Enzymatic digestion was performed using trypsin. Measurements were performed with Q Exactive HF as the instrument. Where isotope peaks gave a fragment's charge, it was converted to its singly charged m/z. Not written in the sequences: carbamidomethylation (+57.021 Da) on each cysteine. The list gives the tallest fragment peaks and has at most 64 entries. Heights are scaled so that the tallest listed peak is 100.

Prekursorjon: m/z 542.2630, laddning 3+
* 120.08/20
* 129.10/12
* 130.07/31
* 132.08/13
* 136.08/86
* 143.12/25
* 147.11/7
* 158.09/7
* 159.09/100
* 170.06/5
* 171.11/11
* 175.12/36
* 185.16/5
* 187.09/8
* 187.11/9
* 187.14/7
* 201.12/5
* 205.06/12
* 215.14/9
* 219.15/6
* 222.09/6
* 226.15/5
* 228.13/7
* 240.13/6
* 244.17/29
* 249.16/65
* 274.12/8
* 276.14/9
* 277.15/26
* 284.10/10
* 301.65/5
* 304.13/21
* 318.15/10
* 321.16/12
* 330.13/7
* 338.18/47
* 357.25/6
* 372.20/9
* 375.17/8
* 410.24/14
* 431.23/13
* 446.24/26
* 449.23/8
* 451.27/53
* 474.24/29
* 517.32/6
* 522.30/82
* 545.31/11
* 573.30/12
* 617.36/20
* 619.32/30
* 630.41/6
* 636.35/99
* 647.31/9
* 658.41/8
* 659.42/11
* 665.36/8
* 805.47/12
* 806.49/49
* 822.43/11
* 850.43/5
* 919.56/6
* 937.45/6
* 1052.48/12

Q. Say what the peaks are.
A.
imm Y	136.08
a2+	143.12
y1-NH3+	158.09
imm W	159.09
b2+	171.11
y1+	175.12
M[Oxidation]G internal	205.06
LY-CO internal	249.16
LY internal	277.15
M[Oxidation]GV internal	304.13
b3+	318.15
y2-NH3+	321.16
VDD internal	330.13
y2+	338.18
b4+	375.17
b5-CH4SO+	410.24
a5+	446.24
y3+	451.27
b5+	474.24
y4+	522.30
a6+	545.31
b6+	573.30
y5-NH3+	619.32
y5+	636.35
y6+	822.43
y7+	937.45
y8+	1052.48

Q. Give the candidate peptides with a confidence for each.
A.
1. GLM[Oxidation]GVVDDWNALYR (prob. 99%)

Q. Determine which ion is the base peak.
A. For m/z 159.09, the assignment is imm W: the immonium ion of tryptophan.

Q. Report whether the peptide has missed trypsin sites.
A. Zero.